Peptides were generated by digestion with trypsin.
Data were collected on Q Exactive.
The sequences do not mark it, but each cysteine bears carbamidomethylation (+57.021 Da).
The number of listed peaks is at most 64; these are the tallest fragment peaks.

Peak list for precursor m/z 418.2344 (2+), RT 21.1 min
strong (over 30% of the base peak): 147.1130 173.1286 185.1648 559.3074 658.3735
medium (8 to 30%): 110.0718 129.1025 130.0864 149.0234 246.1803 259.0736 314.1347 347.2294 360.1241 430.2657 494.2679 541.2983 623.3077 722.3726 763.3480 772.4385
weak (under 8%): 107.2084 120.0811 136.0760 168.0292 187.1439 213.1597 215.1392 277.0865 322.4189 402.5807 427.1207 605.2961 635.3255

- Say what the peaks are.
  {"147.1130": "y1 +K", "246.1803": "y2 +V", "347.2294": "y3 +T", "494.2679": "y4 +M(ox)", "623.3077": "y5 +E", "722.3726": "y6 +V", "213.1597": "b2 +LV", "129.1025": "y1-H2O", "130.0864": "y1-NH3", "430.2657": "y4-CH4SO", "559.3074": "y5-CH4SO", "605.2961": "y5-H2O", "658.3735": "y6-CH4SO", "185.1648": "a2"}

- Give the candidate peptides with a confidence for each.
  LVEM(ox)TVK
Est. probability: 0.99

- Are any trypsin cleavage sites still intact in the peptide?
  Missed sites: 0.

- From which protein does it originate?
  Formiminotransferase-cyclodeaminase (TPE_0399, S5ZS57, Treponema pedis), residues 3 to 9.

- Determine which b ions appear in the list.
  b2.